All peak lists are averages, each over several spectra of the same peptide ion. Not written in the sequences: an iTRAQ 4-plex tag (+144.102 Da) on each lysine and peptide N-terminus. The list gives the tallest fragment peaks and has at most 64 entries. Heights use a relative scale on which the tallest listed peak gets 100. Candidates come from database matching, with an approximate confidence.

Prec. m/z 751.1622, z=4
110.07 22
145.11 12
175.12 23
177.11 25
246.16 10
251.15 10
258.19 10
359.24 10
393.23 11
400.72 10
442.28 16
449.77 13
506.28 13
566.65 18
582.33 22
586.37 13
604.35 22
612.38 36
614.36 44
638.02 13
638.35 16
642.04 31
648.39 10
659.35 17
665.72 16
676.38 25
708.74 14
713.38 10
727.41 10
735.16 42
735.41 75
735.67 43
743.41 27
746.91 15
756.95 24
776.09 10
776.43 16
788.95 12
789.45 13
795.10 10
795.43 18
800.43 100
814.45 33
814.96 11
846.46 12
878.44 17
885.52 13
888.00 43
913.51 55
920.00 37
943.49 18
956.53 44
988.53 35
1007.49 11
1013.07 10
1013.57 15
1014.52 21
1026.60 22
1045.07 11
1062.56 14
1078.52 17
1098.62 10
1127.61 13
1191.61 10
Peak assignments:
m/z 110.07: H immonium
m/z 145.11: tag ion
m/z 175.12: y1
m/z 246.16: y2
m/z 251.15: int. IH
m/z 258.19: b1
m/z 359.24: y3
m/z 442.28: y4-CH4SO
m/z 506.28: y4
m/z 566.65: b12+++
m/z 582.33: b9++
m/z 586.37: a4
m/z 604.35: b13+++
m/z 612.38: y6-CH4SO
m/z 614.36: b4
m/z 642.04: b14+++
m/z 648.39: int. FDKI
m/z 659.35: y16+++
m/z 665.72: b15+++
m/z 676.38: y6
m/z 708.74: b16+++
m/z 713.38: b11++
m/z 727.41: y7-CH4SO
m/z 735.16: parent-CH4SO++++
m/z 735.41: parent-CH4SO++++ isotope
m/z 735.67: parent-CH4SO++++ 2nd isotope
m/z 743.41: b5
m/z 746.91: parent-NH3++++
m/z 756.95: y13-CH4SO++
m/z 776.09: b18+++
m/z 776.43: b18+++ isotope
m/z 788.95: y13++
m/z 789.45: y13++ isotope
m/z 795.10: b19+++
m/z 795.43: b19+++ isotope
m/z 800.43: b6
m/z 814.45: y8-CH4SO
m/z 846.46: y14++
m/z 878.44: y8
m/z 885.52: a7
m/z 888.00: y15-CH4SO++
m/z 913.51: b7
m/z 920.00: y15++
m/z 943.49: y9-CH4SO
m/z 956.53: y16-CH4SO++
m/z 988.53: y16++
m/z 1007.49: y9
m/z 1013.07: y17-CH4SO++
m/z 1013.57: y17-CH4SO++ isotope
m/z 1014.52: y10-CH4SO
m/z 1026.60: b8
m/z 1045.07: y17++
m/z 1078.52: y10
m/z 1127.61: y11-CH4SO
m/z 1191.61: y11
Suggested sequence: IENIEGIIHFDKILAESDGIM(+15.99)IAR
Reliability: 99%
Other contenders: -
Calculated mass: 3000.6198 Da
Intensity explained: 91%

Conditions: Biological source: Plasmodium falciparum. MS/MS fragmentation: HCD.